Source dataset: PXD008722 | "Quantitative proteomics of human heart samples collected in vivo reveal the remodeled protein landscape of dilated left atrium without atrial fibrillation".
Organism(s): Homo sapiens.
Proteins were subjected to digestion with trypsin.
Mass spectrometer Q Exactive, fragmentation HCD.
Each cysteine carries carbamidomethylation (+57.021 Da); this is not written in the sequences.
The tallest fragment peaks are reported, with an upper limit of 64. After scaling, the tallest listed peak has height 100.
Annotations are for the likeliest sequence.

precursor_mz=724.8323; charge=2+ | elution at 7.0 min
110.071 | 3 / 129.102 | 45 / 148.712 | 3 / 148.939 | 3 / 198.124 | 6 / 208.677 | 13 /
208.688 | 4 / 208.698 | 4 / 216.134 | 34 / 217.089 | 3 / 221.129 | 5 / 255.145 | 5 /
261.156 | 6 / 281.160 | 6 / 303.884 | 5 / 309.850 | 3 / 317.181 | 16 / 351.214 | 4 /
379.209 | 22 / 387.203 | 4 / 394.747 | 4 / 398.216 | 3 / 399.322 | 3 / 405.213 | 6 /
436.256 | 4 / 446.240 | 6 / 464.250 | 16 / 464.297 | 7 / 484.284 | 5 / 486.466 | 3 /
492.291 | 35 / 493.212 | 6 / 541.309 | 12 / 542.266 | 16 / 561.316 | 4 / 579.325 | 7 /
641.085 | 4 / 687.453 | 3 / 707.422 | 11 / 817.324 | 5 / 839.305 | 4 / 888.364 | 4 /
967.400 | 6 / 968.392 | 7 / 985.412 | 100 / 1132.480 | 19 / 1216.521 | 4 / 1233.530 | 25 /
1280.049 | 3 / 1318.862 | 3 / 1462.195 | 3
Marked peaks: [(985.412, "y9"), (129.102, "y1-H2O"), (216.134, "b2"), (1233.530, "y11"), (1132.480, "y10"), (542.266, "y5"), (464.250, "b4"), (317.181, "b3"), (968.392, "y9-NH3"), (967.400, "y9-H2O"), (446.240, "b4-H2O"), (198.124, "b2-H2O"), (493.212, "y9 2+"), (261.156, "y2"), (817.324, "y7"), (888.364, "y8"), (436.256, "a4"), (110.071, "imm(H)"), (398.216, "y3")]
First choice: SKTFPACDGSHNK
Estimated confidence: very strong
Modified residues: only the fixed ones
Theoretical neutral mass: 1447.6514 Da
Matched intensity: 62%
Bonds covered: 8 of 12
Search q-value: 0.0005
Neutral mass: 1447.650 Da
Order not fixed by the main ion series: S1-K2, C7-D8, G9-S10, N12-K13